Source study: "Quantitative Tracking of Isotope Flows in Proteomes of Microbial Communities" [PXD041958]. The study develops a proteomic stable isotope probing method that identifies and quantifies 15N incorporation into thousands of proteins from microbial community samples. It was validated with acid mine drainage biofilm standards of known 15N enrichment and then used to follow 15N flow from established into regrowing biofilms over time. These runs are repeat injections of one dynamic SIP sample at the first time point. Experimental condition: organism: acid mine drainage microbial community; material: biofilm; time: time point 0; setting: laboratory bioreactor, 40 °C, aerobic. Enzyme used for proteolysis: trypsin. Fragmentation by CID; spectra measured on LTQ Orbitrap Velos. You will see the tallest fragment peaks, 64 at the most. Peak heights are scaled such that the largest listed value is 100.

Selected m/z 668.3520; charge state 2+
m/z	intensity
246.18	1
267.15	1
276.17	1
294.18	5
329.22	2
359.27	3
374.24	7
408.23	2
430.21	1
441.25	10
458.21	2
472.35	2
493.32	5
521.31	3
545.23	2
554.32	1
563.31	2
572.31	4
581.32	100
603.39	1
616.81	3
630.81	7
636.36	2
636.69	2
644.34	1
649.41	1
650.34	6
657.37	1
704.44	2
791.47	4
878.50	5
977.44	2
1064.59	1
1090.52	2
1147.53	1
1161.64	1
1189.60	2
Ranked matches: {"SSPWSSTMIIVK": "very strong, 99%"}
Calculated mass: 1334.6904 Da
Explained intensity: 68%
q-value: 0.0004
Observed mass: 1334.689 Da
Stretches of unproven order: none
Annotated peaks: 581.32: y10++, 878.50: y8, 791.47: y7, 572.31: y10-H2O++, 359.27: y3, 472.35: y4, 1189.60: b11, 704.44: y6, 1090.52: b10, 977.44: b9, 545.23: b5, 458.21: b4, 1064.59: y9, 1161.64: y10, 603.39: y5, 430.21: a4, 246.18: y2